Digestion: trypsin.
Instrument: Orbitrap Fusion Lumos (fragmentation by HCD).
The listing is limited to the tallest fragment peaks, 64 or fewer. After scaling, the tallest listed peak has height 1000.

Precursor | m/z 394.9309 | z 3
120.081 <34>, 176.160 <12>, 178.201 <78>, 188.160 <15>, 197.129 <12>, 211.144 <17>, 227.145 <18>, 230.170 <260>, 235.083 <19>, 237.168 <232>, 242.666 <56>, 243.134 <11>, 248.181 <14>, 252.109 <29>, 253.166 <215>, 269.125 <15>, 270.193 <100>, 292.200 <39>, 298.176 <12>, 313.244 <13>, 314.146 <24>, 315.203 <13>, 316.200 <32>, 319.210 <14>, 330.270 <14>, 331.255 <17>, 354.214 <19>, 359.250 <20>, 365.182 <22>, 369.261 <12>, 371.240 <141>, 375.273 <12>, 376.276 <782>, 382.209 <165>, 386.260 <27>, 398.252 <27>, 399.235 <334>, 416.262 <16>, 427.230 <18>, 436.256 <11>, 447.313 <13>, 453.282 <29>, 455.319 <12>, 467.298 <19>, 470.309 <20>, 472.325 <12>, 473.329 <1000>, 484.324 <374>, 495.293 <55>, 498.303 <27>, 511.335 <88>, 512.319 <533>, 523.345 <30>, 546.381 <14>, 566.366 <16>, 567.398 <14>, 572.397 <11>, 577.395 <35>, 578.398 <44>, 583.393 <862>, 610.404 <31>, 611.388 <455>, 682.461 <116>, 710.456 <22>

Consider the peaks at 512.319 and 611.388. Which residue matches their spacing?
A gap of 99.069 fits valine (V), residue mass 99.068.

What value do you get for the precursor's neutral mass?
Mass (neutral) 1181.771 Da, computed as (m/z − 1.00728) × 3.

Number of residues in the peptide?
Residue count: 8.

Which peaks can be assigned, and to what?
376.276: y_1
473.329: y_2
237.168: y_2^2
572.397: y_3
270.193: b_2
399.235: b_3
512.319: b_4
611.388: b_5
710.456: b_6
359.250: y_1-NH3
455.319: y_2-H2O
253.166: b_2-NH3
382.209: b_3-NH3
495.293: b_4-NH3
371.240: a_3
484.324: a_4
583.393: a_5
682.461: a_6
197.129: int VP
243.134: int EL
498.303: int RELV
230.170: cleaved tag

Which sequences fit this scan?
1) LRELVVPK[TMT6plex] 99%

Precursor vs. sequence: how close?
theoretical_mz=394.9306; error=+0.8 ppm.

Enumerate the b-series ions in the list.
b2, b3, b4, b5 and b6.